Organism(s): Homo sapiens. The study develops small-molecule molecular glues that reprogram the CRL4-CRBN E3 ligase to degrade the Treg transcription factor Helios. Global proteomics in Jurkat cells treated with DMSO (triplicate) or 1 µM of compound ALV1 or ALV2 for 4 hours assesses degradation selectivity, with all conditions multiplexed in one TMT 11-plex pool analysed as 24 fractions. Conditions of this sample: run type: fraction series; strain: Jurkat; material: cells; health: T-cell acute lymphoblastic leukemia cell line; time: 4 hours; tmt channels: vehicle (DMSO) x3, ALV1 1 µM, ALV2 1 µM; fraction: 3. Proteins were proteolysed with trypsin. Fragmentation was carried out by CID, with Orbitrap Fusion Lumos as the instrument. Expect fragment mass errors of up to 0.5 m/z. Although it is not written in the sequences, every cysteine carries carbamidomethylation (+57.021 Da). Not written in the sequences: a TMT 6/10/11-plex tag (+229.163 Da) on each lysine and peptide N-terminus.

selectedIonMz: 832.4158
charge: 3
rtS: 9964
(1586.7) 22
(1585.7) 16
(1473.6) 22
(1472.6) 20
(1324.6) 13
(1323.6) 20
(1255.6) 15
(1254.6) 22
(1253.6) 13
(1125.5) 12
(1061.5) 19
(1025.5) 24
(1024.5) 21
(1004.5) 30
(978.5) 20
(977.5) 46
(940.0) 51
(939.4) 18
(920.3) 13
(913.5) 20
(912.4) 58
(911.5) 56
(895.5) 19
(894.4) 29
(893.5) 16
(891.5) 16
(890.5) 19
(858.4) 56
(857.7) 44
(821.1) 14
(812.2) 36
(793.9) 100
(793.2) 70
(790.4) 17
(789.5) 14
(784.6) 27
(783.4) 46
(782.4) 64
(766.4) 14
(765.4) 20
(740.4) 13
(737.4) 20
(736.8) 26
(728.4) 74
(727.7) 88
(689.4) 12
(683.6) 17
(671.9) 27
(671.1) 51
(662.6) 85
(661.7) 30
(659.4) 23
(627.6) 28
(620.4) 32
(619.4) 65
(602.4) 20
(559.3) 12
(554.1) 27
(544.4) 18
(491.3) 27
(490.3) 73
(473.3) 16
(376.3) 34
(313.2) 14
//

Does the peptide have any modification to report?
Nope.

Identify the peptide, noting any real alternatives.
ESLTETSFESMIEYENK (0.99)

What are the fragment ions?
376.3 y1, 490.3 y2, 619.4 y3, 782.4 y4, 911.5 y5, 1024.5 y6, 1025.5 y15++, 559.3 b3, 789.5 b5, 890.5 b6, 977.5 b7, 1253.6 b9, 627.6 b9++, 671.1 b10++, 736.8 b11++, 793.2 b12++, 857.7 b13++, 939.4 b14++, 473.3 y2-NH3, 602.4 y3-NH3, 765.4 y4-NH3, 893.5 y5-H2O, 894.4 y5-NH3, 491.3 y2 isotope, 620.4 y3 isotope, 895.5 y5-NH3 isotope, 978.5 b7 isotope

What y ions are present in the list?
y1, y2, y3, y4, y5, y6 and y15.

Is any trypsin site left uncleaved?
No, none.

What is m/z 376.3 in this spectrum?
Peak at m/z 376.3, assigned y1: the last residue (K), charge 1+.

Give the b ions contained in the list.
b3, b5, b6, b7, b9, b10, b11, b12, b13 and b14.